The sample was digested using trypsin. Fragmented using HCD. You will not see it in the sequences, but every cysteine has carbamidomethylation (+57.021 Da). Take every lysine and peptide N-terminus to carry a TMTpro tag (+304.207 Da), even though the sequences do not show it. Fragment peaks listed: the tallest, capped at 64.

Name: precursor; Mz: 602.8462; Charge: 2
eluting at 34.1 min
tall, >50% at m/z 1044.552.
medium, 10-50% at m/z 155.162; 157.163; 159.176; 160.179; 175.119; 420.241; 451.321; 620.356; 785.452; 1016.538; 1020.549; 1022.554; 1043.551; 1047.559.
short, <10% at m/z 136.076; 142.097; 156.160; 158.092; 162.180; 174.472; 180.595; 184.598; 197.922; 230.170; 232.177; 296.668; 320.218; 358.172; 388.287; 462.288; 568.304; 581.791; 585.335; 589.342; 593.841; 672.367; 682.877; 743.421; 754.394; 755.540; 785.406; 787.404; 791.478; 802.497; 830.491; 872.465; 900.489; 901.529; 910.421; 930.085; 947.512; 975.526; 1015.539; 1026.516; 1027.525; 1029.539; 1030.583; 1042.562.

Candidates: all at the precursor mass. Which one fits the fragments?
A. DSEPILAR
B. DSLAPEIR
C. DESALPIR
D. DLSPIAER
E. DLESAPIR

(D)
Ion matches (b and y): 4 for A, 6 for B, 4 for C, 8 for D and 5 for E.

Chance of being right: 99%
Peak assignments: {"158.092": "y1-NH3", "175.119": "y1", "358.172": "y3-NH3", "420.241": "b1", "568.304": "y5-NH3", "585.335": "y5", "593.841": "prec-H2O 2+", "620.356": "b3", "672.367": "y6", "785.452": "y7", "802.497": "a5", "830.491": "b5", "901.529": "b6"}